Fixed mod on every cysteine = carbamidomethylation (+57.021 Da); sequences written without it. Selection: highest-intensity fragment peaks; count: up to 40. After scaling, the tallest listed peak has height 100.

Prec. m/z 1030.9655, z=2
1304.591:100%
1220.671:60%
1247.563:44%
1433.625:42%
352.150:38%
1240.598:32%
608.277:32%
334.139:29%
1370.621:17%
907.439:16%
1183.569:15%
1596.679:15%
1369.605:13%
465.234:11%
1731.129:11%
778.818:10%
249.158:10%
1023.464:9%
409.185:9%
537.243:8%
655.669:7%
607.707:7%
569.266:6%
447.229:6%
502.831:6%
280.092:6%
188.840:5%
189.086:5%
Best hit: TSYLYEGPQDDAIAQSM[+15.9949]R
Confidence: secure
Close rivals: nothing close
Monoisotopic mass: 2059.9157 Da | Bond coverage: 10 of 17 | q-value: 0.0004 | Measured neutral mass: 2059.916 Da | Order not shown by the fragments: T1-S2, P8-D10, D11-I13, S16-R18
What each peak is: 189.086 (b2) | 334.139 (b3-H2O) | 352.150 (b3) | 409.185 (y3) | 447.229 (b4-H2O) | 465.234 (b4) | 537.243 (y4) | 608.277 (y5) | 907.439 (y8) | 1183.569 (y11-CH4SO) | 1247.563 (y11) | 1304.591 (y12) | 1433.625 (y13) | 1596.679 (y14)

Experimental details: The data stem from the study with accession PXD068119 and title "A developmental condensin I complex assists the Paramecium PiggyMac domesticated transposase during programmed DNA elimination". Sampled organism(s): Paramecium tetraurelia. Proximity-labelled proteins separated in gel; plugs destained, reduced (DTT), alkylated (IAA), trypsin digested, ZipTip desalted; nano-LC C18 98-min gradient on Q Exactive Plus, positive mode, Top20 HCD DDA. Protein cleavage by trypsin.